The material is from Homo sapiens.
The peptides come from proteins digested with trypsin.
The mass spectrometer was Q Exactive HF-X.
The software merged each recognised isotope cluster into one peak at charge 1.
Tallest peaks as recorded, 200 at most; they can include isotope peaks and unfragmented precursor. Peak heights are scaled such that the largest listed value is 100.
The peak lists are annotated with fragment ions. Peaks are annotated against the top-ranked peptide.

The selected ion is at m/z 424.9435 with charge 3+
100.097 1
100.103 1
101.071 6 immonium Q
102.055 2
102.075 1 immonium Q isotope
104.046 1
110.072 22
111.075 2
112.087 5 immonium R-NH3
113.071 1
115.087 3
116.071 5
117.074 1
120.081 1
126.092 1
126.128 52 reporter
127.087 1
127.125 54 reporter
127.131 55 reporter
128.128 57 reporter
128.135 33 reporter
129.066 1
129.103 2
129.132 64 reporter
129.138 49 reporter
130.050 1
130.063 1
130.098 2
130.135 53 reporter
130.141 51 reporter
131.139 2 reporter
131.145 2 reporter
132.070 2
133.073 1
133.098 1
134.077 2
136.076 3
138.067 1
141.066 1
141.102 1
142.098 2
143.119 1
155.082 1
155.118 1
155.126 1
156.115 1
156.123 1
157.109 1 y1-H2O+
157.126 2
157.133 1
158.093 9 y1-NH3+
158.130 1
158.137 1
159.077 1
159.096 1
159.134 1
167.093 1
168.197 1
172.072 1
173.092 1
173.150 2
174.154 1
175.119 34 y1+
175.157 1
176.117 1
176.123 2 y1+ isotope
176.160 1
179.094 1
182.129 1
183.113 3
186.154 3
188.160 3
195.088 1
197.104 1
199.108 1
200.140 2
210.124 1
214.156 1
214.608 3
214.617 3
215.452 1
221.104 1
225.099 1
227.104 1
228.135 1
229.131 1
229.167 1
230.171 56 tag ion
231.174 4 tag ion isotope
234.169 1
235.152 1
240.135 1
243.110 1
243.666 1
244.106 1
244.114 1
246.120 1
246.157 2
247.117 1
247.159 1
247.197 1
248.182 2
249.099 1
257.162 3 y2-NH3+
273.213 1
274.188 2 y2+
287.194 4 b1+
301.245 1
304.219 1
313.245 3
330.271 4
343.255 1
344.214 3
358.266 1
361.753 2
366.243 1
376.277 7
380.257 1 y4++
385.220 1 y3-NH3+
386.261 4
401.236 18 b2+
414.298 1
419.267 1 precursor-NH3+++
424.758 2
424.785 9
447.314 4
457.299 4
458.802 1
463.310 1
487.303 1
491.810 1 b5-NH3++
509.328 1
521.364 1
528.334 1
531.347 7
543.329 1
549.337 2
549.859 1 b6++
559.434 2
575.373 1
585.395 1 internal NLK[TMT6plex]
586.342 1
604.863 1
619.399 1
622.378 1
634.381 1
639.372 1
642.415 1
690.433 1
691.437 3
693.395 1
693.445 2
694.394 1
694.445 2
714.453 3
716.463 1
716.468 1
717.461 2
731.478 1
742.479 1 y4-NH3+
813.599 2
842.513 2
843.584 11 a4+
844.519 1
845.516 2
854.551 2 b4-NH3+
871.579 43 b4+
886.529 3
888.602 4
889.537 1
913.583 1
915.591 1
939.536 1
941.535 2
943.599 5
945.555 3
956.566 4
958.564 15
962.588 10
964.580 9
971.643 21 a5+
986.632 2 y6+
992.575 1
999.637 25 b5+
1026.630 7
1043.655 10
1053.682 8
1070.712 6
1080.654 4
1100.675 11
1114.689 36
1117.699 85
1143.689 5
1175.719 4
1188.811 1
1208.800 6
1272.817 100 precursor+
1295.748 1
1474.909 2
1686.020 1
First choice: [TMT6plex]-GNLK[TMT6plex]QVR
Conf.: confident
Other candidates: none found
Molecular formula: C50[13C]8H103N15[15N]2O14; Calculated mass: 1271.8079 Da; Precursor mass error: +0.6 ppm; Matched intensity: 65%; Cleavages seen: 6 of 6; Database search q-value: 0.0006; Measured neutral mass: 1271.809 Da; Order not fixed by the main ion series: none